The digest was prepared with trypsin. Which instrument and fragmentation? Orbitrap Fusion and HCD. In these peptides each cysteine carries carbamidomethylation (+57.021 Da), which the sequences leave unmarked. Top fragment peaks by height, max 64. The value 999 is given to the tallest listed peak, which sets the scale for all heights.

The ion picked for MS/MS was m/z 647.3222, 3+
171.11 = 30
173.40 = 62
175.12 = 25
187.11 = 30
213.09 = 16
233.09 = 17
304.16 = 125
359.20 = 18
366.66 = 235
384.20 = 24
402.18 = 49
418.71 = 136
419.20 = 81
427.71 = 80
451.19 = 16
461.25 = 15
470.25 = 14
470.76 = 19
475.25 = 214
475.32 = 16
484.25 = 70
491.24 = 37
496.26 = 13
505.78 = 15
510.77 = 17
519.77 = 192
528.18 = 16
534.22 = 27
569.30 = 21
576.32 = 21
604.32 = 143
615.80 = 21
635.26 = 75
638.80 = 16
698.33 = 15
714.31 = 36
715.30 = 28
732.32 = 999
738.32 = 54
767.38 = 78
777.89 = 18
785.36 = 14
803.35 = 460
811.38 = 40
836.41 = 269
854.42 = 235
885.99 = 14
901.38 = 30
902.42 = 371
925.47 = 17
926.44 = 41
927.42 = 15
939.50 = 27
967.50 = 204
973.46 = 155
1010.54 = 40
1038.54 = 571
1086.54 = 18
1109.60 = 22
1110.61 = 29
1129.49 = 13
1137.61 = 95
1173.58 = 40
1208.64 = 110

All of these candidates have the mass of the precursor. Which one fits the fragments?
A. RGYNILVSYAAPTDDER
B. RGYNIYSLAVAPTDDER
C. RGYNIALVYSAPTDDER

B = RGYNIYSLAVAPTDDER. Per candidate, the matched b and y ions number 14 for A, 25 for B and 13 for C.

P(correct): 0.99
Fragment ions:
int AV	171.11
y1	175.12
y2	304.16
y6²⁺	366.66
b6²⁺	384.20
y7²⁺	402.18
b7-H2O²⁺	418.71
b7-NH3²⁺	419.20
b7²⁺	427.71
b8-H2O²⁺	475.25
b8²⁺	484.25
b4	491.24
b9-H2O²⁺	510.77
b9²⁺	519.77
y4	534.22
b10²⁺	569.30
a5	576.32
b5	604.32
y5	635.26
y6-H2O	714.31
y6	732.32
b6	767.38
y7	803.35
b7-H2O	836.41
b7	854.42
y8	902.42
a8	939.50
b8	967.50
y9	973.46
a9	1010.54
b9	1038.54
y10	1086.54
a10	1109.60
a10 iso1	1110.61
b10	1137.61
y11	1173.58
b11	1208.64